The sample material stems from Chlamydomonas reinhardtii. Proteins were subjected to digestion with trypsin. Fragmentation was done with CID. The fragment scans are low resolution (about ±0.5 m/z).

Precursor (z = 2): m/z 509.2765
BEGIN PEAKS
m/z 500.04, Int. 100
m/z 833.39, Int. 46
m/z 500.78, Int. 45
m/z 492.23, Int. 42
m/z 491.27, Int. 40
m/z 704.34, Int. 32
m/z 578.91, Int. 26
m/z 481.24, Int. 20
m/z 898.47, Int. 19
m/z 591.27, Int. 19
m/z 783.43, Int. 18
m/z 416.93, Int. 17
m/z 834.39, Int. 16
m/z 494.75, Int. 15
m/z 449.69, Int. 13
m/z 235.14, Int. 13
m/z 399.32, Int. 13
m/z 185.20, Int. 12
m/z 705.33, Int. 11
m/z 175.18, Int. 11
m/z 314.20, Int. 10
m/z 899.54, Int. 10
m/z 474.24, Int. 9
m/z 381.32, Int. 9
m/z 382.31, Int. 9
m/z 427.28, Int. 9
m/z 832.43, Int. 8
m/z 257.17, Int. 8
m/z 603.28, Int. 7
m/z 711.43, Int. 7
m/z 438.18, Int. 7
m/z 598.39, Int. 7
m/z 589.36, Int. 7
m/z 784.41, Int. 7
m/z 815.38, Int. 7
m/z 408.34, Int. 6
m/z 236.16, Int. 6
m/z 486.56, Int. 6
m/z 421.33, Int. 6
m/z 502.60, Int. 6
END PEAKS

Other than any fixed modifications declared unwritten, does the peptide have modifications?
The answer is no.

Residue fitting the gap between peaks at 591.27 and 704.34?
Observed difference: 113.07. Matching residue: leucine or isoleucine (L/I). Residue mass: 113.08.

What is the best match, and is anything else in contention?
LAELDKIDT (99%)

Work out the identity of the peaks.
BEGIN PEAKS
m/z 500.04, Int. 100 [prec-H2O 2+]
m/z 833.39, Int. 46 [y7]
m/z 500.78, Int. 45 [unknown]
m/z 492.23, Int. 42 [unknown]
m/z 491.27, Int. 40 [unknown]
m/z 704.34, Int. 32 [y6]
m/z 578.91, Int. 26 [unknown]
m/z 481.24, Int. 20 [unknown]
m/z 898.47, Int. 19 [b8]
m/z 591.27, Int. 19 [y5]
m/z 783.43, Int. 18 [b7]
m/z 416.93, Int. 17 [unknown]
m/z 834.39, Int. 16 [y7 isotope]
m/z 494.75, Int. 15 [unknown]
m/z 449.69, Int. 13 [b8 2+]
m/z 235.14, Int. 13 [y2]
m/z 399.32, Int. 13 [unknown]
m/z 185.20, Int. 12 [b2]
m/z 705.33, Int. 11 [y6 isotope]
m/z 175.18, Int. 11 [unknown]
m/z 314.20, Int. 10 [b3]
m/z 899.54, Int. 10 [b8 isotope]
m/z 474.24, Int. 9 [unknown]
m/z 381.32, Int. 9 [unknown]
m/z 382.31, Int. 9 [unknown]
m/z 427.28, Int. 9 [b4]
m/z 832.43, Int. 8 [unknown]
m/z 257.17, Int. 8 [unknown]
m/z 603.28, Int. 7 [unknown]
m/z 711.43, Int. 7 [unknown]
m/z 438.18, Int. 7 [unknown]
m/z 598.39, Int. 7 [unknown]
m/z 589.36, Int. 7 [unknown]
m/z 784.41, Int. 7 [b7 isotope]
m/z 815.38, Int. 7 [y7-H2O]
m/z 408.34, Int. 6 [y7-H2O 2+]
m/z 236.16, Int. 6 [unknown]
m/z 486.56, Int. 6 [unknown]
m/z 421.33, Int. 6 [unknown]
m/z 502.60, Int. 6 [unknown]
END PEAKS

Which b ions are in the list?
b2, b3, b4, b7 and b8.